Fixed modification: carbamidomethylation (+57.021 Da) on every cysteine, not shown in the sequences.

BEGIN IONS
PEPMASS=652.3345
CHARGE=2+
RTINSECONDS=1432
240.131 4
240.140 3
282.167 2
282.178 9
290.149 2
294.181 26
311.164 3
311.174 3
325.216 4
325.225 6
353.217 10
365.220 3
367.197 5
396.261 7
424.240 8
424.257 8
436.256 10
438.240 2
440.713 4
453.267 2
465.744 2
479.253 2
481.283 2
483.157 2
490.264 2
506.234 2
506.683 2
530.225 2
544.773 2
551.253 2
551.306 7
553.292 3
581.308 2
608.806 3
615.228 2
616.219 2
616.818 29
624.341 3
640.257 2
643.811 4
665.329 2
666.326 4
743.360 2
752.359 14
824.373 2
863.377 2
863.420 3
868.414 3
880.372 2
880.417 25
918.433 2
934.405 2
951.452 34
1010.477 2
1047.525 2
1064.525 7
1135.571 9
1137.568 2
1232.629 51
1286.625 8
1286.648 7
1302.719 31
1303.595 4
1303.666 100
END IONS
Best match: APALAQSNDAAFK (confidence 99%)
Modified residues: none
Elemental formula: C57H90N16O19
Monoisotopic mass: 1302.6568 Da
Cleavage: one end was not made by the enzyme
Order not shown by the fragments: N8-D9, F12-K13
Peak annotations: b3 = 240.131, int(AAF) = 290.149, y2 = 294.181, a4 = 325.225, b4 = 353.217, y3 = 365.220, a5 = 396.261, b5 = 424.257, y4 = 436.256, y8 2+ = 440.713, y12 2+ = 616.818, prec-NH3 2+ = 643.811, y6 = 665.329, y7 = 752.359, y8-NH3 = 863.377, b9 = 868.414, y8 = 880.417, y9 = 951.452, b11 = 1010.477, y10-NH3 = 1047.525, y10 = 1064.525, y11 = 1135.571, y12 = 1232.629, prec = 1303.666

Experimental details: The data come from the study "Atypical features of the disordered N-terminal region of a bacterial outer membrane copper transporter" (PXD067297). Organism(s): Caulobacter vibrioides NA1000. Sample conditions: strain: NA1000; medium: PYE. Proteins were cut into peptides with trypsin. Acquired on timsTOF Pro.